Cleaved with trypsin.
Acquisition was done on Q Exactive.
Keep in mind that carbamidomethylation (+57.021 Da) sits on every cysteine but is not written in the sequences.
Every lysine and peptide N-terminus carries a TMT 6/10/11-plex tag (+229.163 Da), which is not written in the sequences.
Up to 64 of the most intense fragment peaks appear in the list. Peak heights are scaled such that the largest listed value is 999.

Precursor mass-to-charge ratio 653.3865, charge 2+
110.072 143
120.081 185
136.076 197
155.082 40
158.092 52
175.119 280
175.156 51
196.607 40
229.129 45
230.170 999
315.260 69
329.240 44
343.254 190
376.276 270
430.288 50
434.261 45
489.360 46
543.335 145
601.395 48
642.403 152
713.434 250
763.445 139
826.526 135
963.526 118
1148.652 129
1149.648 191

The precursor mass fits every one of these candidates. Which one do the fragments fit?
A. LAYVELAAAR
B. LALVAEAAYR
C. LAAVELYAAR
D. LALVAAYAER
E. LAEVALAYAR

Best fit: E

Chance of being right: 99%
Peak identities: 136.076 is imm(Y); 158.092 is y1-NH3+; 175.119 is y1+; 229.129 is y2-NH3+; 230.170 is tag ion; 315.260 is a1+; 343.254 is b1+; 543.335 is b3+; 642.403 is b4+; 713.434 is b5+; 763.445 is y7+; 826.526 is b6+; 963.526 is y9+